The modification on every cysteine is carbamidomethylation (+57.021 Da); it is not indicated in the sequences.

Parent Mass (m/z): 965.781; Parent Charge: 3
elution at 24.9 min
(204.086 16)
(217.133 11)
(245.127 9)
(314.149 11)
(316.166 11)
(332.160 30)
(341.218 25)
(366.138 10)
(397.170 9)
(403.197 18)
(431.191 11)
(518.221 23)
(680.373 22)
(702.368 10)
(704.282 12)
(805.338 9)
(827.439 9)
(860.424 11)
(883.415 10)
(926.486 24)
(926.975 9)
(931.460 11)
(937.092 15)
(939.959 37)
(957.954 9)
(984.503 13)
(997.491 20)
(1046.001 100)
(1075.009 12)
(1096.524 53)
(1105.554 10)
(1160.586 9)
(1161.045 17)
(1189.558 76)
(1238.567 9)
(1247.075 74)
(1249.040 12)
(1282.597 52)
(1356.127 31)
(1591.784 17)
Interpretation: SPFADGETPDICMDNIRENEISTKR 0.90
Chemical formula: C119H191N35O45S2 | Calculated mass: 2894.3175 Da | Protein match: Protein EVI2B (EVI2B, P34910) | Protein positions: 242-266 | Stretches of unproven order: S1-P2, C12-D14, N15-R25
Peaks accounted for:
| m/z | ion |
|---|---|
| 217.133 | int. PF-CO |
| 245.127 | int. PF |
| 314.149 | b3-H2O |
| 316.166 | int. PFA |
| 332.160 | b3 |
| 403.197 | b4 |
| 431.191 | int. PFAD |
| 518.221 | b5 |
| 680.373 | y11^2 |
| 704.282 | b7 |
| 805.338 | b8 |
| 883.415 | y14^2 |
| 931.460 | y15-NH3^2 |
| 939.959 | y15^2 |
| 997.491 | y16^2 |
| 1046.001 | y17^2 |
| 1096.524 | y18^2 |
| 1161.045 | y19^2 |
| 1189.558 | y20^2 |
| 1238.567 | y21-NH3^2 |
| 1247.075 | y21^2 |
| 1282.597 | y22^2 |
| 1356.127 | y23^2 |

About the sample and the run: The sample is from Homo sapiens. The study asks which proteins human primary monocyte-derived macrophages secrete in extracellular vesicles during influenza A virus infection. Vesicles were isolated from macrophage culture supernatants and analysed by LC-MS/MS. Peptides were produced with trypsin as the protease. For these spectra the fragmentation method was HCD.